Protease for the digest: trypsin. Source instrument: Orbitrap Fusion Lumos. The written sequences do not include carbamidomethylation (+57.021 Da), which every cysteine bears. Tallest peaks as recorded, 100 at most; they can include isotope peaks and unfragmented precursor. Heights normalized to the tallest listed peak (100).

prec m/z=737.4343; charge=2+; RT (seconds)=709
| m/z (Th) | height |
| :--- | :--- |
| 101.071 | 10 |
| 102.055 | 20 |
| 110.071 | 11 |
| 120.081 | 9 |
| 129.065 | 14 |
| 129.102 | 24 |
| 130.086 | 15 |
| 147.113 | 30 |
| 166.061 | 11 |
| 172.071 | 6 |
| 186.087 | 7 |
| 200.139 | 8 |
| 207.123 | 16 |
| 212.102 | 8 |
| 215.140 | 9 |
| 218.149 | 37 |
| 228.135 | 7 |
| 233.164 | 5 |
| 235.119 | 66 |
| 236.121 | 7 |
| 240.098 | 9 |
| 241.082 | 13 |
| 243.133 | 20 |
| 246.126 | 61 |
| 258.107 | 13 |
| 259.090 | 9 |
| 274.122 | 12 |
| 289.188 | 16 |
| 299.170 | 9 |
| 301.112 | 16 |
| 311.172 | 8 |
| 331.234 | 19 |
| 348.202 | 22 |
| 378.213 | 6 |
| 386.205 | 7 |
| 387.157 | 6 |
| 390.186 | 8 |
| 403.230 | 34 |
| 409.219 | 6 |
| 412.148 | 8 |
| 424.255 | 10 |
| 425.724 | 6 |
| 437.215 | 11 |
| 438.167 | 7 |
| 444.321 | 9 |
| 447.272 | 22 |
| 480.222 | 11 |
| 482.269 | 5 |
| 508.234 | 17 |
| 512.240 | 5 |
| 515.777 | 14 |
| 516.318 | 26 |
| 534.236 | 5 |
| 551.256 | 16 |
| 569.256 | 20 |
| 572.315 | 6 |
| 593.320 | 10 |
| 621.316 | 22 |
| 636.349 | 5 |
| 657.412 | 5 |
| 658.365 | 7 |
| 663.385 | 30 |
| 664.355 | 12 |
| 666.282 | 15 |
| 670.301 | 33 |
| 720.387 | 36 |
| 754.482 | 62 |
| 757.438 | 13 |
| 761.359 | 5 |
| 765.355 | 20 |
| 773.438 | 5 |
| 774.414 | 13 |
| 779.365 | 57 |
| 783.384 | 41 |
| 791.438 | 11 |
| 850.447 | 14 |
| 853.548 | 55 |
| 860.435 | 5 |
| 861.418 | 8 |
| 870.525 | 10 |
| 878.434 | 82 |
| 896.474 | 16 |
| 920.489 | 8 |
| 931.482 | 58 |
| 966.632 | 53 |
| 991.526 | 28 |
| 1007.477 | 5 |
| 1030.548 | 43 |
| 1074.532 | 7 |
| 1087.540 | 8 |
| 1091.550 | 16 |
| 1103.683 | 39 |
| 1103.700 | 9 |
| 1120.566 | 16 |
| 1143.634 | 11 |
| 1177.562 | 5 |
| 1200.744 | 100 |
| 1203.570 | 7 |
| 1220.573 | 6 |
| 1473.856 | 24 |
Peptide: CLPHIVPNVLLAK (prob. 0.99)
Cleavages seen: 12 of 12; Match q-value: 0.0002; Neutral mass: 1472.854 Da; Order not shown by the fragments: none
Fragment annotation: 110.071 imm(H), 129.102 y1-H2O, 130.086 y1-NH3, 147.113 y1, 200.139 y2-H2O, 218.149 y2, 246.126 a2, 274.122 b2, 311.172 int VPN, 331.234 y3, 348.202 int LPH, 409.219 b7^2+, 424.255 int IVPN, 444.321 y4, 447.272 int PHIV, 508.234 b4, 515.777 b9^2+, 572.315 b10^2+, 593.320 a5, 621.316 b5, 657.412 y12^2+, 658.365 int PHIVPN, 720.387 b6, 754.482 y7, 853.548 y8, 931.482 b8, 966.632 y9, 1030.548 b9, 1103.700 y10, 1143.634 b10, 1200.744 y11, 1473.856 p